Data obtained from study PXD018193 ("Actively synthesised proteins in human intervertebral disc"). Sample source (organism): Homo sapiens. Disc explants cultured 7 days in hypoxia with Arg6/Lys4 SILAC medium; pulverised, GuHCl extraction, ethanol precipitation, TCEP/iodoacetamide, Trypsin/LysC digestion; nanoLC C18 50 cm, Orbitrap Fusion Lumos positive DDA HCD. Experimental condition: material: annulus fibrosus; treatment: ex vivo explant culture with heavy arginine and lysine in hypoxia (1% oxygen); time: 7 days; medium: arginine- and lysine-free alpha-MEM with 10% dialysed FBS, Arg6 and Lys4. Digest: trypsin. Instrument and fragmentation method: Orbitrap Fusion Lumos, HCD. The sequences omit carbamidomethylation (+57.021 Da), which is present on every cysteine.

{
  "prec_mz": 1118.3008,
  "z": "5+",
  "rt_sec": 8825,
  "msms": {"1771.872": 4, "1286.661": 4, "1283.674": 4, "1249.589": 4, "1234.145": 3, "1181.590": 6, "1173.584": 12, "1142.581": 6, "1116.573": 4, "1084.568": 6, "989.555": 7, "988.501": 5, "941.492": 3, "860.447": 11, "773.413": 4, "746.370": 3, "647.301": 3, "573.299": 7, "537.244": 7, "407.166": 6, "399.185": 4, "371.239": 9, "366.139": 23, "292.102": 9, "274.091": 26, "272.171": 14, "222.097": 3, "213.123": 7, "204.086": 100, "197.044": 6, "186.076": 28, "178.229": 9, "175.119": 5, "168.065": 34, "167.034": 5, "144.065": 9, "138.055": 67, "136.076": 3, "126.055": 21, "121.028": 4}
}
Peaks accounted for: no ion series assigned
Peptide: unidentified
Precursor neutral mass: 5586.468 Da